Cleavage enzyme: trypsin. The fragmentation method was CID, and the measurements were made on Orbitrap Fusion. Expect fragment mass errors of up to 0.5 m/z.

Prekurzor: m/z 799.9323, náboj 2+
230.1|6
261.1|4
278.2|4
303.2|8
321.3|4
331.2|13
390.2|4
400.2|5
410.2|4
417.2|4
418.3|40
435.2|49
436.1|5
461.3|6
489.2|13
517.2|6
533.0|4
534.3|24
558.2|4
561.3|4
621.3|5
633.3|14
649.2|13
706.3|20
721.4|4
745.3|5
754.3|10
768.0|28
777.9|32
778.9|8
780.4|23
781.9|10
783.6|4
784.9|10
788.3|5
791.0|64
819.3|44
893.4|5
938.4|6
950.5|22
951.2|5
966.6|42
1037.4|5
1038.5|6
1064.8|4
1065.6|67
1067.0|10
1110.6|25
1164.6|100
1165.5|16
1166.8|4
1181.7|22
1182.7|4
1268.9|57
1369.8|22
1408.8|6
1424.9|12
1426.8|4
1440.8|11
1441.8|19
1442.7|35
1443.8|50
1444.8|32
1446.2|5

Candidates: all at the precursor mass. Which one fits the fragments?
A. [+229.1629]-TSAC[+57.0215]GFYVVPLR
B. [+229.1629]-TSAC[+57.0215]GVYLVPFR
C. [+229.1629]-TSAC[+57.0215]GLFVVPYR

[+229.1629]-TSAC[+57.0215]GLFVVPYR (C). How many b and y ions match? 11 for A, 11 for B and 20 for C.

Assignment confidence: 99%
Fragment matches:
303.2	a1
321.3	y2-NH3
331.2	b1
390.2	a2
400.2	b2-H2O
417.2	y3-H2O
418.3	b2
435.2	y3
436.1	y3 iso1
461.3	a3
489.2	b3
517.2	y4-NH3
534.3	y4
621.3	a4
633.3	y5
649.2	b4
706.3	b5
780.4	y6
791.0	parent-H2O++
819.3	b6
893.4	y7
938.4	a7
950.5	y8
966.6	b7
1037.4	a8
1065.6	b8
1110.6	y9
1164.6	b9
1165.5	b9 iso1
1181.7	y10
1182.7	y10 iso1
1268.9	y11
1424.9	b11